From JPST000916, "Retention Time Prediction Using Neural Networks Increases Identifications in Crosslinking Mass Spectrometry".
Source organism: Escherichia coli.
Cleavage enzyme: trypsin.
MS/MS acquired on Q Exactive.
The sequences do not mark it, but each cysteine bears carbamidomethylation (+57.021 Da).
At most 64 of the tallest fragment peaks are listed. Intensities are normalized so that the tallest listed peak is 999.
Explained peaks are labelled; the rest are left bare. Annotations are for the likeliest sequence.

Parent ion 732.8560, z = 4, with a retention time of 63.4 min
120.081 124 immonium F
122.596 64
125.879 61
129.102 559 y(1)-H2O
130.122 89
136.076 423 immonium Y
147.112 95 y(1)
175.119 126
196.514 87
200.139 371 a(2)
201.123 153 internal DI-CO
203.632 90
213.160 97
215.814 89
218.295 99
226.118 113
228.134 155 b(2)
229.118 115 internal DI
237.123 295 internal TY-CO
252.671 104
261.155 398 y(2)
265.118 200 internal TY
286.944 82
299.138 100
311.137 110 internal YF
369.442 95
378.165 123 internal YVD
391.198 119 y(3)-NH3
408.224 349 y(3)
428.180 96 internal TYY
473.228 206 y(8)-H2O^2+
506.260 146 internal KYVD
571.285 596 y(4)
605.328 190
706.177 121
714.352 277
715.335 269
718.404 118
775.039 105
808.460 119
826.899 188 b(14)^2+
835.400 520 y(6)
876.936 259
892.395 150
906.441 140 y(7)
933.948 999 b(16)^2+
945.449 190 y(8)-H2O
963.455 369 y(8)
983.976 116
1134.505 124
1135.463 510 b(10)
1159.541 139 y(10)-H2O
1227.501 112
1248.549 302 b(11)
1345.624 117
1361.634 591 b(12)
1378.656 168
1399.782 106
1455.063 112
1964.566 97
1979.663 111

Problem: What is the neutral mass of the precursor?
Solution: Result 2927.395 Da; calc: (m/z − 1.00728) × 4.

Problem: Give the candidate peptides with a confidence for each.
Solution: NLGRGYDDEDILKYVDVGATYYFNK (0.99)

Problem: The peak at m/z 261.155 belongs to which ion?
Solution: m/z: 261.155 | Ion: y(2) | Description: the last 2 residues (NK), charge 1+

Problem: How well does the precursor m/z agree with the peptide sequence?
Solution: Calculation gives m/z 732.8567, hence an error of -1.0 ppm.

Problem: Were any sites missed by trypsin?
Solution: Uncut after R4 and K13; total 2.

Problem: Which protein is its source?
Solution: Outer membrane porin C (ompC, P06996), residues 305 to 329.